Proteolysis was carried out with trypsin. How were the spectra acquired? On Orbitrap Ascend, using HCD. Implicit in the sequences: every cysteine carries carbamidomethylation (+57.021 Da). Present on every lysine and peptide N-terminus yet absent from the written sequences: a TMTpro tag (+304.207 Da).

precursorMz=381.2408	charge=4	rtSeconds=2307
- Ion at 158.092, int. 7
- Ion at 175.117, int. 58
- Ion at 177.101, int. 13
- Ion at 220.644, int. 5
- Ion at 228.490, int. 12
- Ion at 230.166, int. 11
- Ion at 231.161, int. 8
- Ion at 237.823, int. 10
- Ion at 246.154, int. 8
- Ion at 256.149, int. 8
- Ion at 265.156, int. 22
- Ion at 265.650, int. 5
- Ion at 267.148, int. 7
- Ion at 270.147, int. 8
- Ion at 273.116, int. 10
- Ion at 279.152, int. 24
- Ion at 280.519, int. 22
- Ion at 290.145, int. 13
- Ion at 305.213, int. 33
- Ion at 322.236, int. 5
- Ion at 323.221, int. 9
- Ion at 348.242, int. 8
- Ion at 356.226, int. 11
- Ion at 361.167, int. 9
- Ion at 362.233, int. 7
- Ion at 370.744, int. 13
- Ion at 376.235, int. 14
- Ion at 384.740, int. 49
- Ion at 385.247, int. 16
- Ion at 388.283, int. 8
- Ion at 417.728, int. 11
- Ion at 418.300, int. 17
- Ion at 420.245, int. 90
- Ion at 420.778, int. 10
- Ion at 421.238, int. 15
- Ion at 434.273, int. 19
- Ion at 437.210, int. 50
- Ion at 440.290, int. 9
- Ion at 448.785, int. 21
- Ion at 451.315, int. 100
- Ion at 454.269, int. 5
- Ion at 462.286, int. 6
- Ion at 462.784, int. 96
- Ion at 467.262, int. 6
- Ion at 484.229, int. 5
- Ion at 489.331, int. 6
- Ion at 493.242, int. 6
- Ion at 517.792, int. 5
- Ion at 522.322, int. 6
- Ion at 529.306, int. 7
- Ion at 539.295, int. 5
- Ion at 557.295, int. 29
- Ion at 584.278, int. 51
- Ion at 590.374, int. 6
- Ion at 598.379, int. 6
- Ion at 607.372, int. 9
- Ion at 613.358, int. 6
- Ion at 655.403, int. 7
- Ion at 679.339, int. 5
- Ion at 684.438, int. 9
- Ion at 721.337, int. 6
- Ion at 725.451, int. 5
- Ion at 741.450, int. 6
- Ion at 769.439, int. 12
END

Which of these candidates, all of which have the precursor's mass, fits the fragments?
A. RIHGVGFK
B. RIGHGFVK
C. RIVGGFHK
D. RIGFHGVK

Choice A (RIHGVGFK). b and y ions matched to peaks: 9 for A, 3 for B, 2 for C and 2 for D.

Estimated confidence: confident
Ions assigned:
451.32  y1+
462.78  b6++
384.74  b4++
305.21  intact tag
434.27  b5++
356.23  b3++
237.82  b3+++
231.16  b1++
655.40  y3+
598.38  y2+
454.27  b6-NH3++